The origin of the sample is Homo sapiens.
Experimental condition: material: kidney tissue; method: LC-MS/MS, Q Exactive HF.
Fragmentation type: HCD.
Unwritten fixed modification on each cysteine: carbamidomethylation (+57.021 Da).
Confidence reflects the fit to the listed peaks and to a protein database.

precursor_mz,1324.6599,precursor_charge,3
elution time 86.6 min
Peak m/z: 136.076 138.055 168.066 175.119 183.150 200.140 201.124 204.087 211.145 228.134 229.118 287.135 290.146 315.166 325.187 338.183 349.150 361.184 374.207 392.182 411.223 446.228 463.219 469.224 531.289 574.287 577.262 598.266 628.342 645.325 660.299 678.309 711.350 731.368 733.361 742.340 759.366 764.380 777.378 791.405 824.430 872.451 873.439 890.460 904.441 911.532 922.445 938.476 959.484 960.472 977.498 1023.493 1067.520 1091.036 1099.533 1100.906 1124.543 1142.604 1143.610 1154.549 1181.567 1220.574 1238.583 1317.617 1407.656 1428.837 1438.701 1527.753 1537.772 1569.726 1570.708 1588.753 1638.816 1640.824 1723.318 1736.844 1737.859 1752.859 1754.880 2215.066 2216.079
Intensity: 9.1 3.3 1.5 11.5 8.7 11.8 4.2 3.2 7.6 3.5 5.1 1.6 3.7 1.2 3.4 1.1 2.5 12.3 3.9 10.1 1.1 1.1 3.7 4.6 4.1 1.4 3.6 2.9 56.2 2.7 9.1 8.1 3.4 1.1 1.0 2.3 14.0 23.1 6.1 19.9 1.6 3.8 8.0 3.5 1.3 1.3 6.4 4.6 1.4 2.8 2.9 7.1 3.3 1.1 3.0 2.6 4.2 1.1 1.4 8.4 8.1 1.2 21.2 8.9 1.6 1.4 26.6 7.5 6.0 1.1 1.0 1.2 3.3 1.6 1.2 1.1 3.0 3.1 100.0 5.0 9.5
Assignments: 175.119 (y1), 338.183 (y2), 469.224 (y3), 598.266 (y4), 711.350 (y5), 824.430 (y6), 938.476 (y7), 1067.520 (y8), 1154.549 (y9), 1317.617 (y10), 1527.753 (y12), 764.380 (y12++), 1640.824 (y13), 1754.880 (y14), 1737.859 (y14-NH3), 325.187 (int(INP)), 374.207 (int(PIY)), 136.076 (Imm-Y)
Best hit: [+42.0106]-SGLIYTYSGLFCVVINPYKNLPIYSENIIEMYR [90%]
Elemental formula: C185H279N41O52S2
Precursor mass error: -7.8 ppm
Intensity explained: 36%
Bonds covered: 13 of 32
Protein match: Myosin-10 (MYH10, P35580)
Residues: 111-143
Precursor neutral mass: 3970.958 Da
Stretches of unproven order: S1-K19, P22-I23